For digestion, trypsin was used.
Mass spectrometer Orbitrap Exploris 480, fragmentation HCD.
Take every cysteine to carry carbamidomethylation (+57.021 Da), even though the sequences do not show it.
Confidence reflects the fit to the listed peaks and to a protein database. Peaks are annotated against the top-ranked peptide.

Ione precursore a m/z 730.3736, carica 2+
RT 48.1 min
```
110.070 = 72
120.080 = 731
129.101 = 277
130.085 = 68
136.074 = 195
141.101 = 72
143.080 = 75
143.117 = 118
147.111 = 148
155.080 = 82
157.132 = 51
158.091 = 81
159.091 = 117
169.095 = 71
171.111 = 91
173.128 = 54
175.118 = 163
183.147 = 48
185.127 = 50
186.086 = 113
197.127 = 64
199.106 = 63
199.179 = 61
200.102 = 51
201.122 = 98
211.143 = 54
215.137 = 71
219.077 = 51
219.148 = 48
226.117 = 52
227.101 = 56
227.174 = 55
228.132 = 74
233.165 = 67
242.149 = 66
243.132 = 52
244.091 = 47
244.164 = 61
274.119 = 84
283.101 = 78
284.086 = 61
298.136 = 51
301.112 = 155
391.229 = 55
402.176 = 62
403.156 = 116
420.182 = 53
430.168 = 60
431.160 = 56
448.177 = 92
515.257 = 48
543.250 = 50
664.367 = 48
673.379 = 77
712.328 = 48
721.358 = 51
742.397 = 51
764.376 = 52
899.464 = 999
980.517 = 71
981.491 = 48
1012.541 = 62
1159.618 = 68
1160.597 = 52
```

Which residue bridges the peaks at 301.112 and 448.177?
Gap: 147.065 | Match: phenylalanine (F) | Residue mass: 147.068

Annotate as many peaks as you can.
  175.118 y1
  673.379 y6
  899.464 y8
  1012.541 y9
  1159.618 y10
  186.086 b2
  301.112 b3
  448.177 b4
  283.101 b3-H2O
  284.086 b3-NH3
  430.168 b4-H2O
  543.250 b5-H2O
  158.091 a2
  420.182 a4
  721.358 p-H2O 2+
  157.132 int AL-CO
  183.147 int IP-CO
  185.127 int AL
  199.106 int PE-CO
  211.143 int IP
  227.101 int PE
  298.136 int PEA
  120.080 immonium F
  159.091 immonium W

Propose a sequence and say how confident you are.
QGDFIPEALAWGR, near certain, 99%

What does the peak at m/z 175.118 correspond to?
Peak at m/z 175.118, assigned y1: the last residue (R), charge 1+.

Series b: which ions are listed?
b2, b3 and b4.